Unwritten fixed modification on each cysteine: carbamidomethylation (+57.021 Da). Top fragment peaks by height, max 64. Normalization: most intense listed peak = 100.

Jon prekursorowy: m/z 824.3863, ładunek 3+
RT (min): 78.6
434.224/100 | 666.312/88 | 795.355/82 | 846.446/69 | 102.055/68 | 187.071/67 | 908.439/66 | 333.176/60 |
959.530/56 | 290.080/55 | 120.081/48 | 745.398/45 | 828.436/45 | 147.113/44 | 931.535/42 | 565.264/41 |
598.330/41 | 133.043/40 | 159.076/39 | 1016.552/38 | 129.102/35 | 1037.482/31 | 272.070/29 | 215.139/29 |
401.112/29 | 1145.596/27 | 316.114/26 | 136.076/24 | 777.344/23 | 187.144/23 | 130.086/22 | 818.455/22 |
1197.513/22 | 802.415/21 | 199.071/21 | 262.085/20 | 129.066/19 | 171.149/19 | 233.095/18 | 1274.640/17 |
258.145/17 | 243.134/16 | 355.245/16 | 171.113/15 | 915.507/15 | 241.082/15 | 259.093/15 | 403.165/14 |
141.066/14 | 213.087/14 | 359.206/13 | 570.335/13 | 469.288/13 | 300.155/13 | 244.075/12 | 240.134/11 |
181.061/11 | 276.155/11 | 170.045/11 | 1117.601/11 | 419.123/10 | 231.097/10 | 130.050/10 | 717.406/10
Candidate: VVRNEFTLGEECELETMTGEK 99%
Chemical formula: C103H167N27O39S2 | Calculated mass: 2470.1356 Da | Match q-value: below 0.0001 | Protein's organism: Mus musculus | Precursor neutral mass: 2470.137 Da | Order not fixed by the main ion series: V1-R3
Peak identities:
102.055 Imm-E
120.081 Imm-F
129.102 y1-H2O
130.086 y1-NH3
133.043 Imm-C(cam)
141.066 internal TG-H2O
147.113 y1
159.076 internal TG
171.113 internal LG
171.149 a2
187.071 internal GE
187.144 internal TL-CO
213.087 internal ET-H2O
215.139 internal TL
231.097 internal ET
233.095 internal TM
241.082 internal EE-H2O
243.134 internal EL
258.145 y2-H2O
259.093 internal EE
262.085 internal EC-CO
272.070 internal EC-H2O
276.155 y2
290.080 internal EC
300.155 internal LGE
316.114 internal GEE
333.176 y3
355.245 b3
401.112 internal EEC-H2O
403.165 internal CEL
419.123 internal EEC
434.224 y4
469.288 b4
565.264 y5
570.335 a5
598.330 b5
666.312 y6
717.406 a6
745.398 b6
777.344 y7-H2O
795.355 y7
818.455 a7
828.436 b7-H2O
846.446 b7
908.439 y8
931.535 a8
959.530 b8
1016.552 b9
1037.482 y9
1117.601 a10
1145.596 b10
1197.513 y10
1274.640 b11

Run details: Species: Mus musculus. Sample conditions: fraction: SAX fraction pH 3. Proteins were proteolysed with trypsin. The spectra were recorded with HCD fragmentation.